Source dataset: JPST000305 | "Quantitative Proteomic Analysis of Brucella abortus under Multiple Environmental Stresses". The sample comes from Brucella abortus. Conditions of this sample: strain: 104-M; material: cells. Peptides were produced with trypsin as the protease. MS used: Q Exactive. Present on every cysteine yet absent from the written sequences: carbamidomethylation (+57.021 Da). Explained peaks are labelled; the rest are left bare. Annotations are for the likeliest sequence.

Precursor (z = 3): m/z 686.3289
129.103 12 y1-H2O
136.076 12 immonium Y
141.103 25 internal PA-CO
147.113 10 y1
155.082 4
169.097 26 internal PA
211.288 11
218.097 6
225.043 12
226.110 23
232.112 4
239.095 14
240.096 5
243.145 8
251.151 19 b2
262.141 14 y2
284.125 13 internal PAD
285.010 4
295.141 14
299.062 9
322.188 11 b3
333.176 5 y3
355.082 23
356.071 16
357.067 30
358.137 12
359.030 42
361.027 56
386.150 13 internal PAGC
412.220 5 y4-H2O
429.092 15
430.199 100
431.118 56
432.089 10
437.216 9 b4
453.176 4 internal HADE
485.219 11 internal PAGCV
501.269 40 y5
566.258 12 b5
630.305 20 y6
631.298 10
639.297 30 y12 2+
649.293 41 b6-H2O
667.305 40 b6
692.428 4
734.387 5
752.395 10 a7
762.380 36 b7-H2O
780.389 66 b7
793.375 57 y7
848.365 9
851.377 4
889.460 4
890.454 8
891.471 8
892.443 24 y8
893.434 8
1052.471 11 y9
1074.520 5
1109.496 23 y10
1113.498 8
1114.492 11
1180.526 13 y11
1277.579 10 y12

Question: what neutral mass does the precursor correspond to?
M = (m/z − 1.00728) × 3 = 2055.965 Da.

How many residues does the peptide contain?
Number of residues: 19.

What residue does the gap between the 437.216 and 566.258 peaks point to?
With a residue mass of 129.043, glutamate (E) matches the gap of 129.042.

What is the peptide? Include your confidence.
{"LHADETIPAGCVYEAPADK": "99%"}

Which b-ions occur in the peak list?
b2, b3, b4, b5, b6 and b7.

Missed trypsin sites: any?
No.

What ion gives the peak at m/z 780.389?
It is b7 at m/z 780.389: the first 7 residues (LHADETI), charge 1+.

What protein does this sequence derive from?
Zinc finger CHCC-type domain-containing protein (BruAb1_0764, Q57E02), residues 64 to 82.